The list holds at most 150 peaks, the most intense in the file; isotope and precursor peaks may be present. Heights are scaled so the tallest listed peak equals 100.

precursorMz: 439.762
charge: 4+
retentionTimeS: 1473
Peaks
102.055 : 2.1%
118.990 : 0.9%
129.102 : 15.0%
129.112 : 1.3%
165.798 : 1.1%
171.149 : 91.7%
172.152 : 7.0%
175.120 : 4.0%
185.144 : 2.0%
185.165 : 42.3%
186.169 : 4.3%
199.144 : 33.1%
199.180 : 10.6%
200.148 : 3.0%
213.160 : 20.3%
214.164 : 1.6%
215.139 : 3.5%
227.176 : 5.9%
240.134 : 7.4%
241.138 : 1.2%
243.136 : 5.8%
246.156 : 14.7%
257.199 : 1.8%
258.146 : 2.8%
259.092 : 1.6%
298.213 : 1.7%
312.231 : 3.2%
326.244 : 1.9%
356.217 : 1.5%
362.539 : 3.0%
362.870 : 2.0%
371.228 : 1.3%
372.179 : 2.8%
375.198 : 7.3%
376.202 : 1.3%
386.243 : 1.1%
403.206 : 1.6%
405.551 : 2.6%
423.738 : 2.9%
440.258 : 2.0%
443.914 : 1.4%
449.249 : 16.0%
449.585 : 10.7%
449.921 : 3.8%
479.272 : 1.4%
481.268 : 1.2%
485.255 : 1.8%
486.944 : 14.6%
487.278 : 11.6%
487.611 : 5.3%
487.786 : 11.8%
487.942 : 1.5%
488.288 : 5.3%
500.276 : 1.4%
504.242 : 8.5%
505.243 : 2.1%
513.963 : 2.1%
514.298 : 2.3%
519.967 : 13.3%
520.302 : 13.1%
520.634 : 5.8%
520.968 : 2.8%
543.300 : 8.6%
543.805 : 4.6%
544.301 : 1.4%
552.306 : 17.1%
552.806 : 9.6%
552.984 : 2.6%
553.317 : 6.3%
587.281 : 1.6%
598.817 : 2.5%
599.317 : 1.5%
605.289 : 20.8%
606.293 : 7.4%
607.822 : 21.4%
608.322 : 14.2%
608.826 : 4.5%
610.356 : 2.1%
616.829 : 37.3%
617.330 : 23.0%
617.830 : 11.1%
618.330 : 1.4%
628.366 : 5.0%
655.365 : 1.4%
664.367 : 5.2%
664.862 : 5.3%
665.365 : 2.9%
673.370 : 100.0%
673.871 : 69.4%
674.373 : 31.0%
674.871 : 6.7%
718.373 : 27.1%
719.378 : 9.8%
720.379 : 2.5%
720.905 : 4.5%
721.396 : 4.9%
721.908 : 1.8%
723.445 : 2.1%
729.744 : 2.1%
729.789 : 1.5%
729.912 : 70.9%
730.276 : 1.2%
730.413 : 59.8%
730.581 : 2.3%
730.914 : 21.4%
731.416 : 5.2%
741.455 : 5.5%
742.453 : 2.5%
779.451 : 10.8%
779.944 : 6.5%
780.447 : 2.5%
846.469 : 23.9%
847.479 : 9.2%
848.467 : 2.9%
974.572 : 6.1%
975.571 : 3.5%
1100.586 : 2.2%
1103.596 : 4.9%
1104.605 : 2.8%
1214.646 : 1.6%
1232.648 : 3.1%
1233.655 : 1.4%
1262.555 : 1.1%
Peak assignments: immonium E at 102.055, immonium R at 129.112, a2 at 171.149, a2 M+1 at 172.152, y1 at 175.120, internal VL-CO at 185.165, internal VL-CO M+1 at 186.169, b2 at 199.144, internal LL-CO at 199.180, b2 M+1 at 200.148, internal VL at 213.160, internal VL M+1 at 214.164, internal LT at 215.139, internal LL at 227.176, internal EK-H2O at 240.134, internal EK-H2O M+1 at 241.138, internal LE at 243.136, y2 at 246.156, internal KK at 257.199, internal EK at 258.146, internal EE at 259.092, b3 at 298.213, internal VVL at 312.231, internal VLL at 326.244, internal LLE at 356.217, internal LEE at 372.179, y3 at 375.198, y3 M+1 at 376.202, y7^2+ at 423.738, y11^3+ at 449.249, y11^3+ M+1 at 449.585, y11^3+ M+2 at 449.921, y8-NH3^2+ at 479.272, y12^3+ at 486.944, y12^3+ M+1 at 487.278, y12^3+ M+2 at 487.611, y8^2+ at 487.786, y12^3+ M+3 at 487.942, y8^2+ M+1 at 488.288, internal LEEK at 500.276, y4 at 504.242, y4 M+1 at 505.243, y13^3+ at 519.967, y13^3+ M+1 at 520.302, y13^3+ M+2 at 520.634, y13^3+ M+3 at 520.968, y9-H2O^2+ at 543.300, y9-H2O^2+ M+1 at 543.805, y9^2+ at 552.306, y9^2+ M+1 at 552.806, y14^3+ at 552.984, y5-H2O at 587.281, y5 at 605.289, y5 M+1 at 606.293, y10-H2O^2+ at 607.822, y10-H2O^2+ M+1 at 608.322, y10-H2O^2+ M+2 at 608.826, y10^2+ at 616.829, y10^2+ M+1 at 617.330, y10^2+ M+2 at 617.830, y10^2+ M+3 at 618.330, y11-H2O^2+ at 664.367, y11-NH3^2+ at 664.862, y11-NH3^2+ M+1 at 665.365, y11^2+ at 673.370, y11^2+ M+1 at 673.871, y11^2+ M+2 at 674.373, y11^2+ M+3 at 674.871, y6 at 718.373, y6 M+1 at 719.378, y6 M+2 at 720.379, y12-H2O^2+ at 720.905, y12-NH3^2+ at 721.396, y12^2+ at 729.912, y12^2+ M+1 at 730.413, y12^2+ M+2 at 730.914, y12^2+ M+3 at 731.416, y13^2+ at 779.451, y7 at 846.469, y7 M+1 at 847.479, y8 at 974.572, y8 M+1 at 975.571, y9 at 1103.596, y9 M+1 at 1104.605, y10-H2O at 1214.646, y10 at 1232.648, y10 M+1 at 1233.655
Top hit: VVVLLEEKKLTEEAR, probability 0.99
Modifications: none; Elemental formula: C78H138N20O25; Calculated mass: 1755.0142 Da; Cleavages seen: 14 of 14; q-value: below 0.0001; Measured neutral mass: 1755.019 Da

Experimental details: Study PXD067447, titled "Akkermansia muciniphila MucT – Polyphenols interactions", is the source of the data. Biological source: Akkermansia muciniphila ATCC BAA-835. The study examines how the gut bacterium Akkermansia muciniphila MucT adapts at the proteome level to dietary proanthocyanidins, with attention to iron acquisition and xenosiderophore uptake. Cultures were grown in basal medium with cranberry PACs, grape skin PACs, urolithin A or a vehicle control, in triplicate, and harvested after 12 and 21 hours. Recorded for this sample: strain: MucT (ATCC BAA-835); material: cells; medium: basal medium; treatment: vehicle control; time: 12 h. Digestion was done with trypsin. Which instrument and fragmentation? Orbitrap Exploris 480 and HCD.